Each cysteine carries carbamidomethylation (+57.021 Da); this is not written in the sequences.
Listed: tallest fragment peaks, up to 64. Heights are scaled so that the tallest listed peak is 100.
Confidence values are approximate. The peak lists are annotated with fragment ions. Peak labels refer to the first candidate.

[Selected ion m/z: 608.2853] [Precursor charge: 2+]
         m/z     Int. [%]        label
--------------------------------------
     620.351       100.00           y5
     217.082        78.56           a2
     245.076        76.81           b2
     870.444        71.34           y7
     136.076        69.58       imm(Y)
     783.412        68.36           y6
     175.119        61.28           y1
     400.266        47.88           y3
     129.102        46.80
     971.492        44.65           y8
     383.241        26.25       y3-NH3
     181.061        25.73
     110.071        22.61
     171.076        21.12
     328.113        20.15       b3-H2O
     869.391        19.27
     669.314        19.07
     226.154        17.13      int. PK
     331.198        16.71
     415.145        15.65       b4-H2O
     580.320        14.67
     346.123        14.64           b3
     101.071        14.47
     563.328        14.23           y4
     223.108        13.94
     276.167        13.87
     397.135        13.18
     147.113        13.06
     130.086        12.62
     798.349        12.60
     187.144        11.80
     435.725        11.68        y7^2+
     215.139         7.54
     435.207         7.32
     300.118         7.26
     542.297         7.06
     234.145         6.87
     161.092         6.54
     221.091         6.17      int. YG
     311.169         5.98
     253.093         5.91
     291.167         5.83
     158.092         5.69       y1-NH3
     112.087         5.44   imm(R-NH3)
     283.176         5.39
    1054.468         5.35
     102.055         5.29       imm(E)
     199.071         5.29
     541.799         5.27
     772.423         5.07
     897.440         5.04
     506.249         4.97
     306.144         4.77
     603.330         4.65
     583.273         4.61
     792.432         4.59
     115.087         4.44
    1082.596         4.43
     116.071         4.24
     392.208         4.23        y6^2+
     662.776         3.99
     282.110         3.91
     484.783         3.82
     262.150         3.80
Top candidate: DETSYGYPKR
Conf.: high, 99%
Precursor error: -0.6 ppm; Explained intensity: 64%; Backbone bonds with an ion: 7 of 9; Source protein: Small ribosomal subunit protein RACK1 (cpc-2, Q01369); Residues whose order the peaks leave open: D1-E2, P8-K9

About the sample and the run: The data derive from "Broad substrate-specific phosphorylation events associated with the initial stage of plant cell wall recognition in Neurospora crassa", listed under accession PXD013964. The sample was taken from Neurospora crassa. Experimental condition: strain: FGSC 2489; genotype: wild type; medium: Vogel's salts, pre-grown on 2% sucrose; treatment: glucomannodextrins; dose: 2 mM; time: 2 minute. Enzymatic digestion was performed using trypsin. Instrument for these spectra: Q Exactive.